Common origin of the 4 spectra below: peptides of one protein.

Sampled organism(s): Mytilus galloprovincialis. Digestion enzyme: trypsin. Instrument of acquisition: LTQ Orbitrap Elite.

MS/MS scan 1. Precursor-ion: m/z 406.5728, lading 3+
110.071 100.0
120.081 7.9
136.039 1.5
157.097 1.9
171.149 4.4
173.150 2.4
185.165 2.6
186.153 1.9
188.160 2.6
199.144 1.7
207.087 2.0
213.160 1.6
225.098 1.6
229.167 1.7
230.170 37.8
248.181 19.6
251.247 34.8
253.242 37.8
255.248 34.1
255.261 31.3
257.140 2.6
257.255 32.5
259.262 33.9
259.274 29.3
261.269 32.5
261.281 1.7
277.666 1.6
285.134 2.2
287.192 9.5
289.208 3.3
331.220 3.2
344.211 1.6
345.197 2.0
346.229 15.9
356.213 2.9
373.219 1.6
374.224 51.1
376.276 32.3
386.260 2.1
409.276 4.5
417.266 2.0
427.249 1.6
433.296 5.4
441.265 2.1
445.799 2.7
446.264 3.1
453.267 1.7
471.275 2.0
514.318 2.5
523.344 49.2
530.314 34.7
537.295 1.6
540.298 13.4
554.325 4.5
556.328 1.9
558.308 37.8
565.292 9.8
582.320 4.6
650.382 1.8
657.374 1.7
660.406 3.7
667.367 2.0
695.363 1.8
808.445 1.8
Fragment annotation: 110.071: imm(H), 374.224: b(2), 523.344: y(2), 558.308: b(4), 230.170: intact tag, 530.314: a(4), 376.276: y(1), 346.229: a(2), 540.298: b(4)-H2O, 287.192: b(1), 120.081: imm(F), 660.406: y(3), 356.213: b(2)-H2O, 257.140: int. HF-CO, 285.134: int. HF, 667.367: a(5), 207.087: int. SH-H2O, 471.275: b(3), 695.363: b(5), 453.267: b(3)-H2O, 225.098: int. SH
Candidate sequences:
- [+229.1629]-GSPSHFK[+229.1629]	probable

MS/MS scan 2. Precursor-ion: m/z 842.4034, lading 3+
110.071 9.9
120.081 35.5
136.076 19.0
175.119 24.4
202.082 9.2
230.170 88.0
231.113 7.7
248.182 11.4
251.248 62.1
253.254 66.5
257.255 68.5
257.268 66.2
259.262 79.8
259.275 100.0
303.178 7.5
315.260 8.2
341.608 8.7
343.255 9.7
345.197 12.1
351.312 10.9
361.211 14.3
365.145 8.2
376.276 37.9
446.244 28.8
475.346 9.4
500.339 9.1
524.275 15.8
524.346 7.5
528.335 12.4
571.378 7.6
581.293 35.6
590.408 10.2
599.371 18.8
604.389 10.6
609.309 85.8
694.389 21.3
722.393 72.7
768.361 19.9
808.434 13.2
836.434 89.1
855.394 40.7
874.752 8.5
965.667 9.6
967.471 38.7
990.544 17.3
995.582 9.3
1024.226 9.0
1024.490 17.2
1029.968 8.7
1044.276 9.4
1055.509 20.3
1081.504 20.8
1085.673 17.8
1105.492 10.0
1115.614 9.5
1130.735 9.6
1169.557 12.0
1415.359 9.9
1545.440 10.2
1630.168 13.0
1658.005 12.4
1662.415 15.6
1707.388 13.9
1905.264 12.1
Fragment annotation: 836.434: b(5), 230.170: intact tag, 609.309: b(3), 722.393: b(4), 855.394: y(7), 967.471: b(6), 120.081: imm(F), 446.244: b(2), 175.119: y(1), 1081.504: b(8), 1055.509: y(9), 768.361: y(6), 136.076: imm(Y), 1024.490: b(7), 808.434: a(5), 345.197: b(1), 1169.557: y(10), 365.145: int. NSY, 303.178: y(2)
Candidate sequences:
- [+229.1629]-DTYINMGGQFNSLSTNSYQR	confident
Further peaks fit a co-eluting peptide: [+229.1629]-LNAAPGIEVTIK[+229.1629] (2+), giving 376.276: y(1), 528.335: b(3), 590.408: y(3), 599.371: b(4), 1085.673: y(8)

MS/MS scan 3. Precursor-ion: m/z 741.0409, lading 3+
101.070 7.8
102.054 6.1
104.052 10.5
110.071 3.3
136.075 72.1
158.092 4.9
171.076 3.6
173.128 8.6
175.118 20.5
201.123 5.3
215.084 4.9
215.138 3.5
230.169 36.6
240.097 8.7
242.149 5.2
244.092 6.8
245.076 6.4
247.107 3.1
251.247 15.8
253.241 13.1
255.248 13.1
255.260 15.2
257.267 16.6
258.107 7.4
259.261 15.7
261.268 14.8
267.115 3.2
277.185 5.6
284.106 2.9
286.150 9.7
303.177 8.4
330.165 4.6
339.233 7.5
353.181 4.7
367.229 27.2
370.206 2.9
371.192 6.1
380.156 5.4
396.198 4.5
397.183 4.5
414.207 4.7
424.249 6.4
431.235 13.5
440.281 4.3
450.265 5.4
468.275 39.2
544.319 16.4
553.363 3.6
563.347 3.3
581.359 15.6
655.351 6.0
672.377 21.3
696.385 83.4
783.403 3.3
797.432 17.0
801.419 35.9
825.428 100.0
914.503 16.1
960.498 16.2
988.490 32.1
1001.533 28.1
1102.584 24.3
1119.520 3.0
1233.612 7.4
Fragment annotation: 825.428: b(5), 696.385: b(4), 136.075: imm(Y), 468.275: b(2), 230.169: intact tag, 801.419: y(6), 988.490: b(6), 1001.533: y(8), 367.229: b(1), 1102.584: y(9), 672.377: y(5), 175.118: y(1), 797.432: a(5), 544.319: y(4), 960.498: a(6), 914.503: y(7), 581.359: b(3), 431.235: y(3), 104.052: imm(M), 286.150: y(2)-NH3, 240.097: int. EQ-H2O, 173.128: int. SL-CO, 303.177: y(2), 101.070: imm(Q), 339.233: a(1), 258.107: int. EQ, 1233.612: y(10), 245.076: int. DE, 102.054: imm(E), 371.192: int. LEQ, 655.351: y(5)-NH3, 450.265: b(2)-H2O, 201.123: int. SL, 242.149: int. QL, 158.092: y(1)-NH3, 353.181: int. LEQ-H2O, 414.207: y(3)-NH3, 330.165: int. TID, 440.281: a(2), 553.363: a(3), 215.138: int. TI, 783.403: y(6)-H2O, 563.347: b(3)-H2O, 110.071: imm(H), 370.206: int. QLQ
Candidate sequences:
- [+229.1629]-HTIDEYMTSLEQLQQR	confident

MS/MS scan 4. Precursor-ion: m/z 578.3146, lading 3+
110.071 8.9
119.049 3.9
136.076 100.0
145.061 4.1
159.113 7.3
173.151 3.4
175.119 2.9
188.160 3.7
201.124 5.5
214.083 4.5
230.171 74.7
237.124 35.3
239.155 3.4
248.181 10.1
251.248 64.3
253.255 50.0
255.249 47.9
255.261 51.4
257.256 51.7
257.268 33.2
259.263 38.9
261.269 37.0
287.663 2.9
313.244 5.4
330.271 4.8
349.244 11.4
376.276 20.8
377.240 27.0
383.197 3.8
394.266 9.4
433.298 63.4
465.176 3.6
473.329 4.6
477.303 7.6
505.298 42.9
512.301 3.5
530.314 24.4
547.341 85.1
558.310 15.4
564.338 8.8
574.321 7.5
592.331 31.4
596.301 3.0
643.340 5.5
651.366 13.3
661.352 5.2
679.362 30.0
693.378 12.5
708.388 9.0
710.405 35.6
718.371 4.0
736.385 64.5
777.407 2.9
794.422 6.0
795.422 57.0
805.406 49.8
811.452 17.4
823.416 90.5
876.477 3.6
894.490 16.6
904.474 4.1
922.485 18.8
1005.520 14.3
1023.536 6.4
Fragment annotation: 136.076: imm(Y), 823.416: b(6), 547.341: y(3), 230.171: intact tag, 736.385: b(5), 433.298: y(2), 795.422: a(6), 805.406: b(6)-H2O, 505.298: b(2), 710.405: y(4), 592.331: b(3), 679.362: b(4), 377.240: b(1), 530.314: y(3)-NH3, 376.276: y(1), 922.485: b(7), 811.452: y(5), 894.490: a(7), 1005.520: b(8)-H2O, 651.366: a(4), 693.378: y(4)-NH3, 349.244: a(1), 708.388: a(5), 564.338: a(3), 477.303: a(2), 574.321: b(3)-H2O, 1023.536: b(8), 794.422: y(5)-NH3, 201.124: int. VT, 661.352: b(4)-H2O, 904.474: b(7)-H2O, 145.061: int. SG, 718.371: b(5)-H2O
Candidate sequences:
- [+229.1629]-FQSSGSVTYNGK[+229.1629]	confident

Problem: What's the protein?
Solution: VWFD domain-containing protein (MGAL_10B092382A, A0A8B6HNF8).